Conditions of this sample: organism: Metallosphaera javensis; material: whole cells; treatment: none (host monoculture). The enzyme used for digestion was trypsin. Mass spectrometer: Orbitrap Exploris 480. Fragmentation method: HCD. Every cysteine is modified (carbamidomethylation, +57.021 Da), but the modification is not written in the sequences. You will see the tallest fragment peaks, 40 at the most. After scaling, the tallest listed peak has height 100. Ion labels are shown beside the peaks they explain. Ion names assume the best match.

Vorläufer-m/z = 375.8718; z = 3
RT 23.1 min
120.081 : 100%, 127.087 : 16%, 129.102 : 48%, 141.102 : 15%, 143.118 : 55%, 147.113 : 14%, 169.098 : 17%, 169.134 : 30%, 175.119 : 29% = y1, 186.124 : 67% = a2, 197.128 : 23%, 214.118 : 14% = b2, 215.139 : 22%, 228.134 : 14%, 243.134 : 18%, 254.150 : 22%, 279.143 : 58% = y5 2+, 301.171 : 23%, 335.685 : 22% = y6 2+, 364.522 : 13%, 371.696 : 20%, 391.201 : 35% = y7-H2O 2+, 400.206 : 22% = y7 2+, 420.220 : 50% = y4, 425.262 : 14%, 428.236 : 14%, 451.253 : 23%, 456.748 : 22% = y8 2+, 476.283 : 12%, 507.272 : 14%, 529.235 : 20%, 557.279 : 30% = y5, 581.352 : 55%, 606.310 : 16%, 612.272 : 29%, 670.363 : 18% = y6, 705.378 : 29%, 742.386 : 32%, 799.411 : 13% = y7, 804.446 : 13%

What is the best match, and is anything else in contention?
#1 NVIELHGTSR [99%]

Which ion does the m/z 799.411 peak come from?
The annotation at m/z 799.411 is y7, which stands for the last 7 residues (ELHGTSR), charge 1+.